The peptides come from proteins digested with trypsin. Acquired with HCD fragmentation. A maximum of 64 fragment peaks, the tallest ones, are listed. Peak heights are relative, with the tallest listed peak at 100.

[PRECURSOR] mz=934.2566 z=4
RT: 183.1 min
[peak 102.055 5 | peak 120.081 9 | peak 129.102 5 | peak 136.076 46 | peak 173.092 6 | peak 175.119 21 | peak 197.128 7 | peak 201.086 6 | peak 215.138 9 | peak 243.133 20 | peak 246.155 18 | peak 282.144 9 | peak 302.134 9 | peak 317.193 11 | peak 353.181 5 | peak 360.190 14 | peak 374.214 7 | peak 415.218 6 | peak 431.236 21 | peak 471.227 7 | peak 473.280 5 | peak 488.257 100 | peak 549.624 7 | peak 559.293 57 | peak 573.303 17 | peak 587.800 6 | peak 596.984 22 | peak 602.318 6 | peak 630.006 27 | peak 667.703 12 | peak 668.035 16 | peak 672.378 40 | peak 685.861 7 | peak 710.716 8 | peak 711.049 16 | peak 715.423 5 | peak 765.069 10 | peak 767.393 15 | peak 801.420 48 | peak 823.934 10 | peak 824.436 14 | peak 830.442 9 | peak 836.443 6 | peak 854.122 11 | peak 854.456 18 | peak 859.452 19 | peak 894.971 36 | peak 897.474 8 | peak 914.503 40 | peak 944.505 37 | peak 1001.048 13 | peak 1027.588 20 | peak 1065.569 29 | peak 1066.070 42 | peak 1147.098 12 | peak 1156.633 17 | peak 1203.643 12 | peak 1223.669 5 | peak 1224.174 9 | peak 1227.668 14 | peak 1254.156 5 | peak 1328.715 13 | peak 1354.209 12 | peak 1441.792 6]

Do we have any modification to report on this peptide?
The answer is no.

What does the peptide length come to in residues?
The peptide is 36 residues long.

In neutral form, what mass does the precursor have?
The expression (m/z − 1.00728) × 4 evaluates to 3732.997 Da.

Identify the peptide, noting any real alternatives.
* KGNYAERVGAGAPVYLAAVLEYLTAEILELAGNAAR (confidence 99%)

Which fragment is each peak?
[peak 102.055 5 immonium E | peak 120.081 9 unknown | peak 129.102 5 unknown | peak 136.076 46 immonium Y | peak 173.092 6 internal-TA | peak 175.119 21 y1 | peak 197.128 7 internal-PV | peak 201.086 6 internal-AE | peak 215.138 9 internal-LT | peak 243.133 20 internal-LE | peak 246.155 18 y2 | peak 282.144 9 unknown | peak 302.134 9 internal-TAE | peak 317.193 11 y3 | peak 353.181 5 unknown | peak 360.190 14 internal-PVY | peak 374.214 7 unknown | peak 415.218 6 internal-LTAE | peak 431.236 21 y4 | peak 471.227 7 y5-NH3 | peak 473.280 5 unknown | peak 488.257 100 y5 | peak 549.624 7 b16+++ | peak 559.293 57 y6 | peak 573.303 17 b17+++ | peak 587.800 6 b12++ | peak 596.984 22 b18+++ | peak 602.318 6 unknown | peak 630.006 27 b19+++ | peak 667.703 12 b20+++ | peak 668.035 16 b20+++ isotope | peak 672.378 40 y7 | peak 685.861 7 b14++ | peak 710.716 8 b21+++ | peak 711.049 16 b21+++ isotope | peak 715.423 5 unknown | peak 765.069 10 b22+++ | peak 767.393 15 b15++ | peak 801.420 48 y8 | peak 823.934 10 b16++ | peak 824.436 14 b16++ isotope | peak 830.442 9 unknown | peak 836.443 6 b24+++ | peak 854.122 11 unknown | peak 854.456 18 unknown | peak 859.452 19 b17++ | peak 894.971 36 b18++ | peak 897.474 8 y9-NH3 | peak 914.503 40 y9 | peak 944.505 37 b19++ | peak 1001.048 13 b20++ | peak 1027.588 20 y10 | peak 1065.569 29 b21++ | peak 1066.070 42 b21++ isotope | peak 1147.098 12 b22++ | peak 1156.633 17 y11 | peak 1203.643 12 b23++ | peak 1223.669 5 y23-NH3++ | peak 1224.174 9 y23-NH3++ isotope | peak 1227.668 14 y12 | peak 1254.156 5 b24++ | peak 1328.715 13 y13 | peak 1354.209 12 b26++ | peak 1441.792 6 y14]

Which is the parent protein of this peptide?
Histone H2A type 1-C (H2AC6, Q93077), residues 37 to 72; number of other genes with the same peptide: 5.

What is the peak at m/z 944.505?
At m/z 944.505: b19++, corresponding to the first 19 residues (KGNYAERVGAGAPVYLAAV), charge 2+.

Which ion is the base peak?
The ion at m/z 488.257 is y5, corresponding to the last 5 residues (GNAAR), charge 1+.